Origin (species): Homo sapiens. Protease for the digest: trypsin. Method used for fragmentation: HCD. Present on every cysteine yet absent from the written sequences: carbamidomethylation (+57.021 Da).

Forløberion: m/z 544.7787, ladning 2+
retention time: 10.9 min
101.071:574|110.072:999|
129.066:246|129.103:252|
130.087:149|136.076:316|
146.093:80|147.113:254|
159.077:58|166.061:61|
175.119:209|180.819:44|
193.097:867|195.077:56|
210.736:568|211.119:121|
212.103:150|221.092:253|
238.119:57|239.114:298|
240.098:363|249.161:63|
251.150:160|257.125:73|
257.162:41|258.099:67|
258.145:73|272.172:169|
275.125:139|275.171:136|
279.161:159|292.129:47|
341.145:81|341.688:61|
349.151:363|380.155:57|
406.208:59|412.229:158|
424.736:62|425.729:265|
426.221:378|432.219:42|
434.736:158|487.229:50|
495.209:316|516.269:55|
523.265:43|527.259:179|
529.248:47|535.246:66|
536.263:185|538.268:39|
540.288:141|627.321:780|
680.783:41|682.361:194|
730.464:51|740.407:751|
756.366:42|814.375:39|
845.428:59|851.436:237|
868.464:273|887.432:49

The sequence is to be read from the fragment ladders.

Given a precursor m/z of 544.7787 and a charge of 2+, the neutral mass equals 1087.543 Da.

y series, read from the C-terminus, starting from water plus a proton (19.018):
y1 147.113: +128.095 = K
y2 275.171: +128.058 = Q
y3 412.229: +137.058 = H
y4 540.288: +128.059 = Q
y5 627.321: +87.033 = S
y6 740.407: +113.086 = L/I
y7 868.464: +128.057 = Q
Spacing between the final y ion and MH+: 220.09 = a gap that may be G + Y (this step gives no order)

With a proton (1.007) as the starting point, the b ladder from the N-terminus reads:
b2 221.092: +220.085 = a gap that may be G + Y (this step gives no order)
b3 349.151: +128.059 = Q
b? 814.375: +465.224 = a stretch that the mass alone does not identify
From the last b ion to the whole peptide (MH+, less water): 256.16 = a gap that may be K + Q (this step gives no order)

Sequence with mass gaps: [220.085 Da]QLSQHQK. L is written for L/I.

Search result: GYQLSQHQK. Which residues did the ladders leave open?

GY accounts for the 220.085 gap (calc. 220.085).
Whole peptide: calculated 1087.541 Da, measured 1087.543.

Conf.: near certain
What each peak is:
| m/z | ion |
|---|---|
| 147.113 | y1 |
| 275.171 | y2 |
| 412.229 | y3 |
| 540.288 | y4 |
| 627.321 | y5 |
| 740.407 | y6 |
| 868.464 | y7 |
| 434.736 | y7 2+ |
| 516.269 | y8 2+ |
| 221.092 | b2 |
| 349.151 | b3 |
| 814.375 | b7 |
| 129.103 | y1-H2O |
| 130.087 | y1-NH3 |
| 257.162 | y2-H2O |
| 258.145 | y2-NH3 |
| 523.265 | y4-NH3 |
| 851.436 | y7-NH3 |
| 425.729 | y7-H2O 2+ |
| 426.221 | y7-NH3 2+ |
| 193.097 | a2 |
| 536.263 | precursor-NH3 2+ |
| 292.129 | int. YQ |
| 101.071 | imm. Q |
| 110.072 | imm. H |
| 136.076 | imm. Y |